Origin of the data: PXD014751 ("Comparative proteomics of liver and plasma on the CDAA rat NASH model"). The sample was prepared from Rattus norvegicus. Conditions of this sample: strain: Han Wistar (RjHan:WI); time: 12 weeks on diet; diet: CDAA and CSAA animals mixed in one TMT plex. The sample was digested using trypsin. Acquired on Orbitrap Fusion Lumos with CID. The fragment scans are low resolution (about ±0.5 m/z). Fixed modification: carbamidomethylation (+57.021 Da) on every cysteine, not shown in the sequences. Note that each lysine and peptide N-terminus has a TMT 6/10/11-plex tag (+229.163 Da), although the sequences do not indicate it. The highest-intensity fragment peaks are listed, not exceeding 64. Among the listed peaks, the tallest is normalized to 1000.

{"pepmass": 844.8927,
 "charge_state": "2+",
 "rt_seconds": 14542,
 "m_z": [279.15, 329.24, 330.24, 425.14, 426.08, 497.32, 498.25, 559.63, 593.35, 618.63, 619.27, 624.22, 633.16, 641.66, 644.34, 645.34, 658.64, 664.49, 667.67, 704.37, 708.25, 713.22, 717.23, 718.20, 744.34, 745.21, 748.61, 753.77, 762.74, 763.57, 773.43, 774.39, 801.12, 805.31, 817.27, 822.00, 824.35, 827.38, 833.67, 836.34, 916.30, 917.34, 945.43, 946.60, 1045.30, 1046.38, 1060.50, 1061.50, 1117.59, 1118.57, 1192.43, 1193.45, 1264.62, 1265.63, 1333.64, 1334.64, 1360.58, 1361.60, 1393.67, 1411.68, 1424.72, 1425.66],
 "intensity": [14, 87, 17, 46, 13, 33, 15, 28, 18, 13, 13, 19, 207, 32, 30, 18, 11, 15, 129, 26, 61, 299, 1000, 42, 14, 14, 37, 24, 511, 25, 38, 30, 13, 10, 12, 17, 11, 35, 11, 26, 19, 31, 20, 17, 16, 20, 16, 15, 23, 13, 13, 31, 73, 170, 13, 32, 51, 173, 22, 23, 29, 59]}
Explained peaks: y3 +CVF = 425.14, y12 = 1360.58, b1 +V = 329.24, b3 +PA = 497.32, b4 +F = 644.34, b5 +E = 773.43, b7 +GD = 945.43, b8 +D = 1060.50, b9 +G = 1117.59, b10 +F = 1264.62, b11 +C = 1424.72, y3 isotope = 426.08, b9 isotope = 1118.57
Match: VPAFEGDDGFCVF
Confidence: 90%
PTMs: only the fixed ones
Monoisotopic mass: 1687.7755 Da
Share of listed intensity explained: 12%
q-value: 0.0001
Measured neutral mass: 1687.771 Da
Cleavage: one end was not made by the enzyme
Residues the ladder does not order: P2-A3, G6-D7, V12-F13